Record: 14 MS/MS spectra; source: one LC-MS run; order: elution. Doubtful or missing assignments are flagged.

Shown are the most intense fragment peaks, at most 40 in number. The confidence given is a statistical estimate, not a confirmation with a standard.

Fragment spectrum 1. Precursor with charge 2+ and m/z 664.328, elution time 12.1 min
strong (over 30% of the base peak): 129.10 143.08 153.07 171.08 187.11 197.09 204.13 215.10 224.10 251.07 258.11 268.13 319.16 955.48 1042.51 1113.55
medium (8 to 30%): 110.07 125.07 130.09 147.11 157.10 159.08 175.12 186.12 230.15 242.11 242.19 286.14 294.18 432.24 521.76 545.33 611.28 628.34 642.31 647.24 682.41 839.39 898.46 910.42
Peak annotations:
ion	m/z
y2	204.13
a2	187.11
b2	215.10
y1-H2O	129.10
b2-H2O	197.09
y10	1042.51
y3	319.16
y11	1113.55
b3-H2O	268.13
y9	955.48
y4	432.24
b3	286.14
y1	147.11
y5	545.33
imm H	110.07
y10(2+)	521.76
y2-H2O	186.12
y1-NH3	130.09
y8	898.46
SA internal	159.08
Sequence: [+26.0157]-TSASGSEHLLDGK
Estimated confidence: fairly high, 85%
Could also be: none in contention
Bonds covered: 9 of 12

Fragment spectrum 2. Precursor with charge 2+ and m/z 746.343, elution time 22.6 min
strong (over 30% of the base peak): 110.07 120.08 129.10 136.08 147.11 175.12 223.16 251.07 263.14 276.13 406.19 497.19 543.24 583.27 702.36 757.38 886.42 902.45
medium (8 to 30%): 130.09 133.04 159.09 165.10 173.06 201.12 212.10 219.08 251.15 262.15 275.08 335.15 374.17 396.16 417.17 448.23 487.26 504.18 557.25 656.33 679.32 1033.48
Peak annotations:
ion	m/z
imm F	120.08
imm H	110.07
y1	175.12
y4	543.24
y6	757.38
y7	886.42
y3	406.19
y5	656.33
y8	1033.48
imm C(cam)	133.04
y2	335.15
Sequence: GNGNNFETLHAC[+57.0215]R at M+2
Estimated confidence: low, 55%
Could also be: GN[+0.9840]GNNFETLHAC[+57.0215]R at M+1 (very low, 35%)
Either deamidation, or the instrument picked a heavier isotope.

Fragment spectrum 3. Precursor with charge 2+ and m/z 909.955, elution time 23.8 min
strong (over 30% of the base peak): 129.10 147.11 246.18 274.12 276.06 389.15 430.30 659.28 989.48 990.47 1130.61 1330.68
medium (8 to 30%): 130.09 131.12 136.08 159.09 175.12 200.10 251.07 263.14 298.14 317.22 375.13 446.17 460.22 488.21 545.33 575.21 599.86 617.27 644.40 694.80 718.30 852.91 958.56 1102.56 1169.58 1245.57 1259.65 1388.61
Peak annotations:
ion	m/z
b3	389.15
y1-H2O	129.10
y1	147.11
b2	274.12
C[+57.0215]D internal	276.06
y2	246.18
y4	430.30
y13	1330.68
y11	1130.61
C[+57.0215]DV internal	375.13
y1-NH3	130.09
y3	317.22
C[+57.0215]DVA internal	446.17
a4	460.22
y5	545.33
y12	1259.65
b13(2+)	694.80
b13	1388.61
b4	488.21
y16(2+)	852.91
y6	644.40
y9	958.56
Sequence: IC[+57.0215]DVAEGDKADVDLAVK at M+1
Estimated confidence: high, 99%
Could also be: none in contention
Bonds covered: 13 of 16

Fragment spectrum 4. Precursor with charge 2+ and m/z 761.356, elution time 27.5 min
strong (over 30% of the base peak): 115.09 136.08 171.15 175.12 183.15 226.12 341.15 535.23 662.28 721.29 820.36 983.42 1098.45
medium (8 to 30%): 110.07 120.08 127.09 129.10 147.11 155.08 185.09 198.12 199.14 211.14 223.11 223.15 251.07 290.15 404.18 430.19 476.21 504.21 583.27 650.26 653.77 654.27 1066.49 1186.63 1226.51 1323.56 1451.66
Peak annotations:
ion	m/z
imm Y	136.08
PQ internal	226.12
y9	1098.45
PQD internal	341.15
y6	721.29
y1	175.12
a2	171.15
y4	535.23
y7	820.36
y8	983.42
y11(2+)	662.28
PQ-CO internal	198.12
PQDY internal	504.21
y11	1323.56
y5	650.26
y10	1226.51
y11-NH3(2+) isotope	654.27
y11-NH3(2+)	653.77
b2	199.14
y2	290.15
Sequence: VVPQDYVAN[+0.9840]MNDR
Estimated confidence: high, 99%
Could also be: none in contention
Bonds covered: 10 of 12

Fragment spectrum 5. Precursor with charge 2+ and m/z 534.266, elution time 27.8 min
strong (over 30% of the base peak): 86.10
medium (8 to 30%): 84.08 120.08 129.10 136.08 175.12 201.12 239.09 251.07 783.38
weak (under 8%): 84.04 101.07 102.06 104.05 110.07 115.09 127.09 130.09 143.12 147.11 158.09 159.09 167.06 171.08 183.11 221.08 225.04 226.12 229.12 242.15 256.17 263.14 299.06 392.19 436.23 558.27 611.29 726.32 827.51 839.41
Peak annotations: none made
Sequence: none found

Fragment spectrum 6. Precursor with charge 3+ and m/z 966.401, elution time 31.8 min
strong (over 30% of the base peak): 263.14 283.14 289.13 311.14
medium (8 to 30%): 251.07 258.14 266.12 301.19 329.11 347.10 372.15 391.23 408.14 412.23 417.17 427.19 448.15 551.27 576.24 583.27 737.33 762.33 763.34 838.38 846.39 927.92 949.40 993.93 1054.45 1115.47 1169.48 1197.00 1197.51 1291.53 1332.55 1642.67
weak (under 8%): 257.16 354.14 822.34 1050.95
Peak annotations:
ion	m/z
y19(2+) isotope	1197.51
y3	412.23
y2-NH3	258.14
y19(2+)	1197.00
y18(2+)	1115.47
b4	372.15
y14(2+)	846.39
y15(2+)	927.92
y17(2+)	1050.95
y2-H2O	257.16
b4-H2O	354.14
Sequence: ADQGMYEDMYYGNPYRGDNGWHQK at M+2
Estimated confidence: fairly high, 90%
Could also be: none in contention
Bonds covered: 7 of 23

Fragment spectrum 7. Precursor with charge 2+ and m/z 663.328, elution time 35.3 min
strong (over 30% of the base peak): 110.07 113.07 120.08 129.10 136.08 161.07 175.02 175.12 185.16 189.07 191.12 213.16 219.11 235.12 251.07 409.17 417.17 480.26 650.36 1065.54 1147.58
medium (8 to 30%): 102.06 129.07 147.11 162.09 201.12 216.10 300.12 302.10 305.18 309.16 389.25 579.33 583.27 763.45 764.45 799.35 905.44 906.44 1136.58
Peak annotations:
ion	m/z
imm F	120.08
b2	189.07
a2	161.07
y1	175.12
y6	650.36
y4	480.26
y7 isotope	764.45
imm E	102.06
y5	579.33
y7	763.45
N[+0.9840]GE internal	302.10
Sequence: GMAN[+0.9840]GEIAVFASR at M+2
Estimated confidence: fairly high, 90%
Could also be: none in contention
Bonds covered: 6 of 12

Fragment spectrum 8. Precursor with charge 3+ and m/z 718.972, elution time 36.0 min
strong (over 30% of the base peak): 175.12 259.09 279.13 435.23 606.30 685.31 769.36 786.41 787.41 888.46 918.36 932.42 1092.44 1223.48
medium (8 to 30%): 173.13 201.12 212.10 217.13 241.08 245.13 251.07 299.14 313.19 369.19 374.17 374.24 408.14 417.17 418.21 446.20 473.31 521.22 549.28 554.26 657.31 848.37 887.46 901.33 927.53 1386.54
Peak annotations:
ion	m/z
b9	1092.44
y6	769.36
y5	606.30
b6	685.31
y7	932.42
b10	1223.48
y3	435.23
y1	175.12
y3-NH3	418.21
b3	369.19
b7	848.37
YED internal	408.14
b5	554.26
NP internal	212.10
y4	549.28
a6	657.31
b11	1386.54
Sequence: [+26.0157]-RADQGMYEDMYYGNPYR
Estimated confidence: medium, 75%
Could also be: none in contention

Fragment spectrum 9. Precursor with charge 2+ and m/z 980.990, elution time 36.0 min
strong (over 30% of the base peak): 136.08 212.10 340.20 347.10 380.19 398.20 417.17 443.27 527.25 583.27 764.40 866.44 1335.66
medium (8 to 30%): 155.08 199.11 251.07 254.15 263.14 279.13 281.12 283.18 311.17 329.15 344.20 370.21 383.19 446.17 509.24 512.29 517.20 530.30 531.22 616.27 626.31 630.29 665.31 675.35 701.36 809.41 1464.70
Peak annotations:
ion	m/z
y12	1335.66
PNK internal	340.20
y4	527.25
y7	866.44
b5-H2O	380.19
imm Y	136.08
b5	398.20
GPG internal	212.10
PGVE internal	383.19
y4-H2O	509.24
y13	1464.70
PNKPTY internal	701.36
a5	370.21
PGV internal	254.15
b7	626.31
GPGV internal	311.17
y2	329.15
Sequence: VSGPGVEPSGVEPNKPTYF
Estimated confidence: fairly high, 90%
Could also be: none in contention
Bonds covered: 6 of 18
Specificity: one end was not made by the enzyme

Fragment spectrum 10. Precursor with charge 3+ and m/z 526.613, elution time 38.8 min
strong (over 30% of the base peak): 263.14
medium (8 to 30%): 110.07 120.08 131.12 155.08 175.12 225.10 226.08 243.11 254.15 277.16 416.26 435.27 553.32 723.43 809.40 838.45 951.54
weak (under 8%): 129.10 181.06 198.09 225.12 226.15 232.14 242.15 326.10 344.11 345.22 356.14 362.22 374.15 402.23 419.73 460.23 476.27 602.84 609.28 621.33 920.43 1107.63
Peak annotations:
ion	m/z
PG internal	155.08
y5	553.32
PGV internal	254.15
y8	838.45
y7	723.43
b2	243.11
y5(2+)	277.16
y4	416.26
b2-H2O	225.10
y9	951.54
imm H	110.07
b2-NH3	226.08
IHAL internal	435.27
y1	175.12
y12(2+)	602.84
ALG internal	242.15
y9(2+)	476.27
y3	345.22
y7(2+)	362.22
y12(3+)	402.23
y8(2+)	419.73
y11	1107.63
b3-H2O	356.14
y2	232.14
b3	374.15
b6-H2O	609.28
Sequence: QNMPGVIN[+0.9840]GIHALGR
Estimated confidence: high, 99%
Could also be: none in contention
Bonds covered: 11 of 14

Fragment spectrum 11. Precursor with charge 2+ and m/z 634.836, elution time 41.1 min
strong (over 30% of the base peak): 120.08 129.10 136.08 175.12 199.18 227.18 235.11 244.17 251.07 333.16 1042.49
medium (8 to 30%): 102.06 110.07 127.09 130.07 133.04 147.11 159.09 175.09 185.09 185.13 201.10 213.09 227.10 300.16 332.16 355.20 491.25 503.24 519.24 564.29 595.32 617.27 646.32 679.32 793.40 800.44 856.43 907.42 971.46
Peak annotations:
ion	m/z
a2	199.18
imm F	120.08
y9	1042.49
imm Y	136.08
b2	227.18
y1	175.12
IAN[+0.9840] internal	300.16
y7	856.43
y8	971.46
y5	595.32
Sequence: LIAN[+0.9840]NFSLGYR
Estimated confidence: high, 98%
Could also be: none in contention
Bonds covered: 5 of 10

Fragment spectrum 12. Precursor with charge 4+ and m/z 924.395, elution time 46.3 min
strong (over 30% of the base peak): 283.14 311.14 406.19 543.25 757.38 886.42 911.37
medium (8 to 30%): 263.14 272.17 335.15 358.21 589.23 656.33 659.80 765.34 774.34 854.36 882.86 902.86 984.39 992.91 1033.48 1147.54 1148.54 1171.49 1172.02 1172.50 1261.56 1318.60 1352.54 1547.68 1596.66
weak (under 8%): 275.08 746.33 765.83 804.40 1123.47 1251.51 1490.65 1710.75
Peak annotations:
ion	m/z
a2	283.14
y4	543.25
y3	406.19
b2	311.14
y6	757.38
y17(2+)	911.37
y7	886.42
y18(2+)	992.91
y5	656.33
y2	335.15
y11	1318.60
y14(2+)	774.34
y8	1033.48
b11	1352.54
y17-NH3(2+)	902.86
PFI internal	358.21
y16(2+)	882.86
y11(2+)	659.80
y9 isotope	1148.54
y14	1547.68
y9	1147.54
y18-NH3(2+)	984.39
y15(2+)	854.36
b4	589.23
y21(2+)	1171.49
b13	1596.66
y14-H2O(2+)	765.34
y10	1261.56
GGC[+57.0215] internal	275.08
y14-NH3(2+)	765.83
y13	1490.65
b10	1251.51
Sequence: FYYDSETGKC[+57.0215]TPFIYGGC[+57.0215]GGN[+0.9840]GNNFETLHAC[+57.0215]R at M+1
Estimated confidence: fairly high, 90%
Could also be: none in contention
Bonds covered: 21 of 31

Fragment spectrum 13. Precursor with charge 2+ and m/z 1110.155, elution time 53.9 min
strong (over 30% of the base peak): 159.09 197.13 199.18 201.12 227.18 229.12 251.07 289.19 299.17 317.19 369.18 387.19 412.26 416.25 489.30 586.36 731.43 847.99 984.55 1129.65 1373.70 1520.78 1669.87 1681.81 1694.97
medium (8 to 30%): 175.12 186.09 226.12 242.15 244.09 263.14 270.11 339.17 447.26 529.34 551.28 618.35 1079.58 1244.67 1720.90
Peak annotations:
ion	m/z
y17(2+)	847.99
y17	1694.97
b2	227.18
b4	412.26
y7	731.43
a2	199.18
Sequence: LIGQLPPSVQALTGIDLSGVLK
Estimated confidence: low, 60%
Could also be: none in contention

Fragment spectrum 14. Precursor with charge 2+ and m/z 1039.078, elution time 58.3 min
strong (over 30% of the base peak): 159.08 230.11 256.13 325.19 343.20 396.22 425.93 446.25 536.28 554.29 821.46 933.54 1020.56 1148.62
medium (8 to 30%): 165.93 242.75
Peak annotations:
ion	m/z
b3	230.11
b7-H2O	554.29
y11	1148.62
b4	343.20
y8	933.54
y9	1020.56
b5-H2O	396.22
b2	159.08
b4-H2O	325.19
Sequence: SAALAGTIIEGASLGFQILDK at M+2
Estimated confidence: fairly high, 90%
Could also be: none in contention
Bonds covered: 6 of 20

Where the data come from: Proteins of the sea anemone Heteractis magnifica tentacle and column were profiled by integrating transcriptome and shotgun proteomics to catalogue venom and functional protein families. This deposit holds tissue proteome runs; the tissues were compared descriptively. Tissue lysed in urea buffer with protease inhibitors, 10 kDa ultrafiltration, TCEP reduction, iodoacetamide alkylation, acetone precipitation, trypsin digestion, C18 desalting; Easy-nanoLC 1200 with Q Exactive Plus, positive mode, HCD data-dependent acquisition. Recorded for this sample: organism: Heteractis magnifica; material: tentacle tissue. The protein sample was treated with trypsin for digestion. Method used for fragmentation: HCD.